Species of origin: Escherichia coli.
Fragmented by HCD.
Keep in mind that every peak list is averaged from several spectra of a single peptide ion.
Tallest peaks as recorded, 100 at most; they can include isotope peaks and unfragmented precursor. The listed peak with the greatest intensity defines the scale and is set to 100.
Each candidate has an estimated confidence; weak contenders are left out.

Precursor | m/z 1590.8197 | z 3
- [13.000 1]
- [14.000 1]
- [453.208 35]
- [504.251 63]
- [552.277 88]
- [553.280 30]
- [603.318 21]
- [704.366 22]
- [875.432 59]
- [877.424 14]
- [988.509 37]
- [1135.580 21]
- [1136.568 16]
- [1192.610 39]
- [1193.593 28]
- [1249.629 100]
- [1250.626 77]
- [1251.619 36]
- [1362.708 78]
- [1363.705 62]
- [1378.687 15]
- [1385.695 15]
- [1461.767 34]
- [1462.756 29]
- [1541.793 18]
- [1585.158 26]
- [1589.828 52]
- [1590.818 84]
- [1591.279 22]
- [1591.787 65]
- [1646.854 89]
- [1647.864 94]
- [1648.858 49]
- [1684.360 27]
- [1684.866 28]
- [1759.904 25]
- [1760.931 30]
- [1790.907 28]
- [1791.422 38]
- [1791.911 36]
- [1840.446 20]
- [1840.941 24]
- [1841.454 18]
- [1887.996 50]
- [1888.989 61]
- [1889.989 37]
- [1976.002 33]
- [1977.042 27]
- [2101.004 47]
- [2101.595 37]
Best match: QVQN[Deamidated]VSYGTIVNVRPVQIQGGDDSN[Deamidated]VIGAIGGAVLGGFLGNTVGGGTGR
Confidence: leaning, 65%
Alternative assignments: QVQN[Deamidated]VSYGTIVN[Deamidated]VRPVQIQGGDDSNVIGAIGGAVLGGFLGNTVGGGTGR [doubtful, 20%]
The site of the modification is ambiguous.
Species: Escherichia coli
Annotation for the leading candidate:
y6 504.251
y7 603.318
y8 704.366
y10 875.432
y11 988.509
y12 1135.580
y13 1192.610
y14 1249.629
y15 1362.708
y16 1461.767
y19 1646.854
y20 1759.904
y22 1887.996
y36²⁺ 1684.360
y38²⁺ 1790.907
y39²⁺ 1840.446
y42²⁺ 1976.002
b8 877.424
b26²⁺ 1385.695
b40²⁺ 1977.042
y31-H2O²⁺ 1378.687
b4-H2O 453.208
b5-H2O 552.277
b14-H2O 1541.793
precursor-NH3³⁺ 1585.158
precursor³⁺ 1590.818
b5-H2O isotope 553.280
y12 isotope 1136.568
y14 isotope 1250.626
y14 2nd isotope 1251.619
y15 isotope 1363.705
y16 isotope 1462.756
y19 isotope 1647.864
y19 2nd isotope 1648.858
y36²⁺ isotope 1684.866
y20 isotope 1760.931
y38²⁺ isotope 1791.422
y38²⁺ 2nd isotope 1791.911
y39²⁺ isotope 1840.941
y39²⁺ 2nd isotope 1841.454
y22 isotope 1888.989
y22 2nd isotope 1889.989